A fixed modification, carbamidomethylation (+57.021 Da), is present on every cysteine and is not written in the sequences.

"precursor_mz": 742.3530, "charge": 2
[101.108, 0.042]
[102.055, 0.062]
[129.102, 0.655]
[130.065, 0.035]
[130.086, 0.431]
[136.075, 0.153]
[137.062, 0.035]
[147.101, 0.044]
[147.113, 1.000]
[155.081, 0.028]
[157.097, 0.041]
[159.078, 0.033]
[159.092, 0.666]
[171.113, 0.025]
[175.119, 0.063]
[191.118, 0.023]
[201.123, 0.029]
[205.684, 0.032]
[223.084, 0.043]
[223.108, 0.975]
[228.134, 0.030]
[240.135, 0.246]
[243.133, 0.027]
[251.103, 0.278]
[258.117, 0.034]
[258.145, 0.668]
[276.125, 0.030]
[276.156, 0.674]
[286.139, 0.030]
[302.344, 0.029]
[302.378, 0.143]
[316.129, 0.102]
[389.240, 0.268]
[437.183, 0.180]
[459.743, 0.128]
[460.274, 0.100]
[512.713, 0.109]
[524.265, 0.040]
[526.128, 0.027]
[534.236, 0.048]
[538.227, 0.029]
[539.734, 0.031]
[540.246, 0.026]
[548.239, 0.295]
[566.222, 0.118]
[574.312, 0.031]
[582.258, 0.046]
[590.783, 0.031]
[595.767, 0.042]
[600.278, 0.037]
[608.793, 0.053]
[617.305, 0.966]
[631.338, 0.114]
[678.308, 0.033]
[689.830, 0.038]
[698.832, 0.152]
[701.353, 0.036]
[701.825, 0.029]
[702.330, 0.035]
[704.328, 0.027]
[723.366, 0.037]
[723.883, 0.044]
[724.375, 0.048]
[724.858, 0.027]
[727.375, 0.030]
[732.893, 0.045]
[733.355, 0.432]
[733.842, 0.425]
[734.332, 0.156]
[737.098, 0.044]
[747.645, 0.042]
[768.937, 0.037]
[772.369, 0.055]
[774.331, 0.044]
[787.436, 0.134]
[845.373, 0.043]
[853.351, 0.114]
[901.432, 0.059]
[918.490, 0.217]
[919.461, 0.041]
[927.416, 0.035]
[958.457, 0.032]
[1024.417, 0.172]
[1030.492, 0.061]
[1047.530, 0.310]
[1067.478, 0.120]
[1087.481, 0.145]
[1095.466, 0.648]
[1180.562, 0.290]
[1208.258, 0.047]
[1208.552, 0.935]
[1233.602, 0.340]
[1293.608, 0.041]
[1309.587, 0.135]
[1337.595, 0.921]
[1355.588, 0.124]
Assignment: SYWEMRGNALEK
Match confidence: high
Also possible: none close
Calculated mass: 1482.6925 Da
Protein match: Focal adhesion kinase 1 (PTK2, Q05397)
Position in protein: 179-190
Neutral mass: 1482.691 Da
Explained peaks: 101.108 (imm K), 102.055 (imm E), 129.102 (y1-H2O), 130.086 (y1-NH3), 136.075 (imm Y), 147.113 (y1), 159.092 (imm W), 223.108 (a2), 243.133 (internal LE), 251.103 (b2), 258.145 (y2-H2O), 276.156 (y2), 316.129 (internal WE), 389.240 (y3), 437.183 (b3), 459.743 (y8 2+), 460.274 (y4), 512.713 (b8 2+), 524.265 (y9 2+), 538.227 (a4), 539.734 (b9-NH3 2+), 548.239 (b9 2+), 566.222 (b4), 574.312 (y5), 595.767 (b10-H2O 2+), 608.793 (y10-NH3 2+), 617.305 (y10 2+), 631.338 (y6), 689.830 (y11-H2O 2+), 698.832 (y11 2+), 733.355 (p-H2O 2+), 733.842 (p-NH3 2+), 787.436 (y7), 853.351 (b6), 918.490 (y8), 1024.417 (b8), 1030.492 (y9-NH3), 1047.530 (y9), 1067.478 (a9), 1095.466 (b9), 1180.562 (a10), 1208.552 (b10), 1233.602 (y10), 1337.595 (b11)

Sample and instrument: Sample species: Homo sapiens. enzyme=trypsin. The fragments were produced by HCD.